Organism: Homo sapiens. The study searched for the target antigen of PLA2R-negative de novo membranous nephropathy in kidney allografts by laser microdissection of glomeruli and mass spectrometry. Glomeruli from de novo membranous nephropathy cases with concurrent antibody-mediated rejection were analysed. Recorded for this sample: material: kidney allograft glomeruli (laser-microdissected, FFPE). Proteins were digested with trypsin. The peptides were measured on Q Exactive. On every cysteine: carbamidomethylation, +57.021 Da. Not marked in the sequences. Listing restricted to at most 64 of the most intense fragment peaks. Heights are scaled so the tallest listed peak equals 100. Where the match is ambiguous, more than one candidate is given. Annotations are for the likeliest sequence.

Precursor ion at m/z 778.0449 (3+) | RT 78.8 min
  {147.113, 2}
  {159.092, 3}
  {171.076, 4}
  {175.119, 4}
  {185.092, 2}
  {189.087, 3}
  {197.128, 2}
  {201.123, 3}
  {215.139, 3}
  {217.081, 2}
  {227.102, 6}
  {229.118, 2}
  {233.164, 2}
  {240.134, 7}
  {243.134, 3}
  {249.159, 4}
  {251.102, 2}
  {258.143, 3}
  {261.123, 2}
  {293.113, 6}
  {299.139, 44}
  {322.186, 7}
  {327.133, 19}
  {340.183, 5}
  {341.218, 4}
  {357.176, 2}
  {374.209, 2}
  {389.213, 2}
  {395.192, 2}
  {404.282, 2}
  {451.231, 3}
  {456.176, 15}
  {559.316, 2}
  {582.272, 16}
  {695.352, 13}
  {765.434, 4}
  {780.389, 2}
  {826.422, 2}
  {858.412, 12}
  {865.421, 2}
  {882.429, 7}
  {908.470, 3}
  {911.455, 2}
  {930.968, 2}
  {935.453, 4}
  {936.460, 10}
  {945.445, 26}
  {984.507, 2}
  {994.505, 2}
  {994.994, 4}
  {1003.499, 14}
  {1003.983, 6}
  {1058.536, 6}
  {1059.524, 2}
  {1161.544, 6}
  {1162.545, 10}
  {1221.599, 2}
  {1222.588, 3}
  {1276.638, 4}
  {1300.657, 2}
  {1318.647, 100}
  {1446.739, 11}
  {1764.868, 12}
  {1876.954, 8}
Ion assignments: y1 +R 175.12, y2 +F 322.19, y3 +E 451.23, y4 +M 582.27, y5 +L 695.35, y6 +Y 858.41, y7 +S 945.45, y8 +L 1058.54, y9 +Y 1221.60, y10 +P 1318.65, y11 +K 1446.74, y14++ +STE 882.43, y15 +I 1876.95, y16++ +E 1003.50, b2 +YY 327.13, b3 +E 456.18, y10-H2O 1300.66, y16-H2O++ 994.51, y16-NH3++ 994.99, a2 299.14, int(ST-H2O) 171.08, int(ST) 189.09, int(IS) 201.12, int(EI-CO) 215.14, int(EK-H2O) 240.13, int(EI) 243.13, int(SY) 251.10, int(EK) 258.14, int(PY) 261.12, int(YE) 293.11, int(PYL) 374.21
Candidates, best first:
1. YYEISTEKPYLSYLMEFR | 99%
PTMs: none
Formula: C110H158N22O32S
Calculated monoisotopic mass: 2331.1133 Da
Precursor mass error: -0.2 ppm
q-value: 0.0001
From protein: Coronin-2B (CORO2B, Q9UQ03)
Location: 297-314
Species: Homo sapiens
Residues whose order the peaks leave open: S5-E7